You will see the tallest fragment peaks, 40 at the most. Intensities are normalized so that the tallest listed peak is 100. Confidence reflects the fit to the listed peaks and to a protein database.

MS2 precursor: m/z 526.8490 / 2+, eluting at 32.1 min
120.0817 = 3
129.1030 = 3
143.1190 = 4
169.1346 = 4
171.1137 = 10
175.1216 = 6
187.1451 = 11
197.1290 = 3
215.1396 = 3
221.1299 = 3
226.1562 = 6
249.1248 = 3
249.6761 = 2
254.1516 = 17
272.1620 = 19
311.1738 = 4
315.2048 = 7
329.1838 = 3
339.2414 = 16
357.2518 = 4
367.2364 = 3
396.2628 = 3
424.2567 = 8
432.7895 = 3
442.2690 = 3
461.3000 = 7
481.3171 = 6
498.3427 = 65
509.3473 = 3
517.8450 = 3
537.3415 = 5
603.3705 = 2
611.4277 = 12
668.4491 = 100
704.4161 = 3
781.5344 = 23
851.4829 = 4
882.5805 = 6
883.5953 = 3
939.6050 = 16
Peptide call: LGTIGIPILR, probability 99%
Formula: C49H89N13O12 | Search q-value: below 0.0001 | Source protein: Ribosomal silencing factor RsfS (rsfS, A0A8S0WKI3) | Location: 62-71 | Species: Acididesulfobacillus acetoxydans | Measured neutral mass: 1051.683 Da
Peaks accounted for: 143.1190 is a2; 171.1137 is b2; 175.1216 is y1; 187.1451 is internal TI-CO; 197.1290 is internal TI-H2O; 215.1396 is internal TI; 254.1516 is b3-H2O; 272.1620 is b3; 329.1838 is internal GTIG; 367.2364 is b4-H2O; 424.2567 is b5-H2O; 432.7895 is y8-H2O 2+; 442.2690 is b5; 461.3000 is y9-H2O 2+; 481.3171 is y4-NH3; 498.3427 is y4; 517.8450 is p-H2O 2+; 537.3415 is b6-H2O; 611.4277 is y5; 668.4491 is y6; 781.5344 is y7; 882.5805 is y8; 939.6050 is y9

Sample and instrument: The analysed material came from Acididesulfobacillus acetoxydans. The sample: strain: DSM 29876; material: cells; medium: anoxic basal medium with glycerol and yeast extract; time: mid-exponential phase; treatment: nitrate as electron acceptor (20 mM nitrate). The peptides result from digestion with trypsin. Precursors were fragmented using HCD; instrument: Orbitrap Exploris 480.